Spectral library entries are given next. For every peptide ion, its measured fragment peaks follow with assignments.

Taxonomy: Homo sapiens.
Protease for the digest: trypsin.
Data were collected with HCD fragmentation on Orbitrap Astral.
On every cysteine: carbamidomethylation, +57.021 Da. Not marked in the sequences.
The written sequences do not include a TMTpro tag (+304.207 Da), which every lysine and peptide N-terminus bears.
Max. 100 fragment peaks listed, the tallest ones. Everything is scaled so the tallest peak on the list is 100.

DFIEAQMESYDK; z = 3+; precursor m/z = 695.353
110.071	12	?
120.081	10	imm(F)
136.075	33	imm(Y)
153.067	4	?
159.077	6	?
159.091	6	?
167.083	5	?
184.108	5	?
200.104	10	int. AQ
213.085	5	?
215.138	5	int. IE-28
217.080	7	int. ES
223.107	10	?
229.117	6	?
230.169	20	?
233.181	7	?
243.135	7	int. IE
256.126	7	?
260.107	5	int. QM
261.091	14	int. ME
305.214	20	intact tag
317.698	5	?
320.133	5	?
323.224	16	?
329.148	9	?
330.112	9	int. MES-18
340.702	13	?
345.155	9	?
348.121	5	int. MES
388.286	4	?
396.217	7	?
405.219	14	?
414.164	5	?
420.240	29	b1
451.317	100	y1
461.211	4	?
477.161	5	?
506.252	6	?
508.345	11	?
518.711	5	?
519.304	5	?
533.334	9	?
534.311	9	?
539.312	5	a2
546.752	5	?
564.404	9	?
566.346	61	y2
567.307	97	b2
571.585	6	?
621.421	6	?
629.200	5	?
633.506	11	?
634.601	9	?
639.842	7	?
652.399	12	a3
662.369	5	?
664.340	6	?
667.361	5	?
672.319	4	?
679.350	5	?
680.393	79	b3
681.863	6	?
682.876	5	?
684.871	5	?
699.878	4	?
706.381	15	?
712.136	8	?
729.411	16	y3
736.448	6	?
749.762	7	?
762.437	6	?
768.930	7	?
782.391	6	?
799.445	5	?
809.434	82	b4
816.444	18	y4
817.759	6	?
822.430	6	?
825.092	11	?
840.484	5	?
840.829	13	?
863.477	7	?
872.517	5	?
874.467	6	?
880.470	40	b5
898.507	4	?
904.474	7	?
945.477	13	y5
946.245	4	?
953.946	5	?
974.483	6	?
980.540	7	a6
1008.537	17	b6
1076.521	9	y6
1091.930	5	?
1145.330	6	?
1398.696	5	?
1558.605	7	?
1582.487	7	?
1616.795	5	?
Confidence: 0.99

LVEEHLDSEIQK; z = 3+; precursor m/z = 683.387
110.071	100	imm(H)
183.149	3	?
186.088	3	?
227.112	3	?
230.171	12	?
233.180	7	?
256.093	3	?
267.107	4	int. EH
298.683	6	?
305.215	10	intact tag
340.200	3	?
348.166	3	?
354.197	8	?
376.287	7	?
380.195	3	int. EHL
388.285	8	?
396.725	3	?
404.283	10	?
414.284	4	?
418.299	9	b1
418.720	11	?
419.222	20	?
420.243	5	?
442.270	16	?
443.283	3	?
447.751	7	b5-18^2
451.320	32	y1
456.757	44	b5^2
467.223	4	?
470.245	7	?
474.737	3	?
475.236	3	?
483.240	20	?
484.243	22	?
495.218	5	int. VEEH
508.253	9	?
513.242	5	?
513.302	11	b6^2
517.365	14	b2
519.278	6	?
522.252	10	?
525.265	4	?
532.775	7	?
533.300	22	?
534.328	6	?
540.299	3	?
551.334	4	?
557.770	4	?
561.286	5	?
561.787	12	?
562.349	8	y2-17
564.402	4	?
570.312	7	?
570.813	36	b7^2
579.333	12	?
579.381	26	y2
592.277	11	?
605.323	9	b8-18^2
612.310	3	?
614.328	5	b8^2
623.786	4	?
625.803	17	?
626.810	19	?
634.379	4	?
635.372	4	?
637.784	10	?
642.652	4	?
646.406	18	b3
655.376	4	?
655.848	7	?
661.456	26	?
662.364	4	?
664.377	4	?
664.855	6	?
666.365	8	?
668.359	5	?
669.845	13	b9-18^2
671.175	3	?
674.379	4	?
678.850	15	b9^2
681.392	15	?
692.465	14	y3
707.390	3	?
708.391	3	?
735.398	3	b10^2
736.726	4	?
747.452	6	a4
751.248	7	?
774.454	5	?
775.450	62	b4
776.726	4	?
791.410	3	?
831.425	3	?
836.420	4	?
906.438	18	?
908.537	7	y5
912.515	3	b5
1023.565	10	y6
1114.538	5	?
1136.645	4	y7
Confidence: 0.99

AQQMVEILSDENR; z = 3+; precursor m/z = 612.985
110.071	17	?
112.087	8	imm(R-17)
113.070	5	?
120.080	9	?
157.073	6	?
158.092	16	y1-17
175.119	13	y1
201.123	7	int. LS
215.138	5	?
216.137	6	?
217.137	5	?
229.116	15	int. VE
232.127	10	?
233.180	6	?
245.075	5	int. DE
252.657	26	?
272.134	11	y2-17
289.162	11	y2
305.214	9	intact tag
308.187	12	?
316.686	22	?
317.194	4	?
323.223	6	?
342.168	6	?
348.255	5	a1
352.213	8	?
359.480	4	?
365.628	5	?
375.252	5	?
376.250	49	b1
377.260	6	?
382.211	19	?
383.164	5	?
385.731	4	?
393.283	5	?
412.864	9	?
418.203	25	y3
428.205	5	?
445.192	7	int. LSDE
451.318	7	?
451.787	5	?
477.955	7	?
481.739	5	?
490.321	5	?
494.604	7	?
497.307	5	?
504.308	53	b2
521.342	7	?
533.229	18	y4
534.852	6	?
542.223	6	?
543.218	5	?
544.606	7	?
551.297	8	?
566.587	8	?
571.853	6	?
575.874	6	?
578.876	11	?
589.360	5	?
589.674	8	?
590.339	6	?
603.257	6	?
606.062	10	?
608.314	6	?
609.559	6	?
620.262	58	y5
626.781	6	?
632.367	100	b3
635.362	5	?
652.868	5	?
662.398	5	?
669.060	6	?
705.416	5	?
719.400	8	?
726.374	4	?
733.340	26	y6
735.424	9	?
743.350	6	?
763.408	52	b4
767.967	6	?
782.326	7	?
812.415	5	?
839.371	5	?
845.463	5	b5-17
846.438	22	y7
862.480	14	b5
900.440	6	?
926.437	6	?
942.092	9	?
957.458	5	y8-18
963.518	7	a6
975.475	33	y8
991.526	35	b6
1040.026	6	?
1064.062	5	?
1074.560	21	?
1075.537	17	?
1083.163	10	?
1194.587	5	?
1205.579	5	y10
Confidence: 0.99

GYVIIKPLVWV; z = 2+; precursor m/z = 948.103
120.080	36	?
136.037	11	?
138.057	15	?
140.142	10	?
155.071	15	?
164.028	12	?
168.088	13	?
183.148	15	?
198.076	14	?
199.106	10	?
211.146	11	?
214.162	9	?
225.137	14	?
228.132	11	?
230.173	18	?
235.144	17	?
266.112	16	?
274.097	10	?
281.160	16	?
284.122	11	?
295.103	20	?
305.212	71	intact tag
322.102	11	?
324.229	14	?
331.030	14	?
355.209	12	?
362.238	12	b1
392.192	9	?
413.165	10	?
432.263	13	?
433.201	27	?
451.323	13	?
497.311	12	a2
498.253	13	?
498.305	27	y4-18
508.287	16	?
517.036	11	?
525.298	90	b2
532.840	49	?
546.387	18	?
548.373	42	?
558.355	21	?
563.898	36	?
567.358	25	?
574.307	14	?
581.323	10	?
587.725	29	?
596.378	50	a3
611.378	15	?
619.286	13	?
624.364	82	b3
627.924	41	?
636.367	17	?
641.923	100	b6^2
643.444	23	int. IKP
659.440	18	?
671.911	27	?
679.409	16	?
707.411	15	?
718.764	43	?
725.369	22	?
737.299	18	?
737.445	57	b4
742.508	25	?
746.991	40	b8^2
752.433	9	?
762.345	18	?
780.546	30	?
796.522	35	b9^2
798.975	15	?
844.378	34	?
849.524	22	?
850.535	68	b5
872.594	10	?
873.038	15	?
881.823	31	?
919.175	21	?
921.531	18	?
921.609	13	?
932.493	20	?
954.003	21	?
1077.726	24	?
1088.166	13	?
1126.706	12	?
1144.044	51	?
1160.765	24	?
1169.549	22	?
1201.552	29	?
1202.807	14	?
1240.803	16	?
1303.837	14	?
1308.773	20	?
1334.849	10	?
1336.860	10	?
1391.894	12	?
1406.866	22	?
1422.460	79	?
1435.936	20	?
1443.829	21	?
1739.054	14	?
Confidence: 0.98

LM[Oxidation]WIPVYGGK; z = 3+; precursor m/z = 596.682
136.075	10	imm(Y)
155.081	5	?
156.075	4	?
157.146	4	?
159.091	17	imm(W)
169.133	23	?
178.171	4	?
179.171	3	?
181.060	5	?
187.087	9	?
197.128	27	?
203.084	3	?
204.085	5	?
230.169	5	?
233.178	7	?
234.686	8	?
243.098	5	?
250.081	10	?
259.161	9	?
272.174	17	?
283.173	18	?
283.670	12	?
306.125	11	?
317.678	7	?
323.683	9	?
333.232	5	?
336.198	13	?
350.215	5	?
364.251	4	?
368.194	3	?
376.211	21	?
380.197	7	?
388.287	4	?
392.268	10	?
412.767	7	?
416.277	7	?
418.298	48	b1
418.753	9	?
427.232	12	?
452.282	12	?
461.809	15	?
462.774	11	y6^2
463.275	15	?
473.339	4	?
487.531	7	?
501.332	15	b2-64
508.347	11	y2
509.344	4	?
523.340	7	?
526.430	3	?
531.385	8	?
547.772	9	?
548.371	7	?
549.345	9	?
555.253	4	?
558.279	11	?
562.350	8	?
565.344	100	b2
585.811	13	?
611.361	7	?
613.365	11	?
628.695	14	?
634.355	12	?
646.359	5	?
660.424	11	?
662.467	8	?
667.374	7	?
671.436	13	?
683.420	5	?
687.409	4	?
688.422	11	?
709.416	8	?
718.470	5	?
723.433	6	?
728.426	48	y4
734.867	16	?
751.416	43	b3
765.417	5	?
772.500	7	?
778.956	26	?
780.247	9	?
786.503	4	?
795.417	6	?
800.493	14	?
811.851	31	?
816.914	16	?
816.964	30	?
827.492	6	y5
845.502	6	?
857.150	22	?
904.509	11	?
924.548	46	y6
949.484	24	?
1001.323	41	?
1080.563	5	?
1110.152	14	?
1173.281	19	?
1205.769	4	?
1309.690	7	?
1543.688	80	?
Confidence: 0.99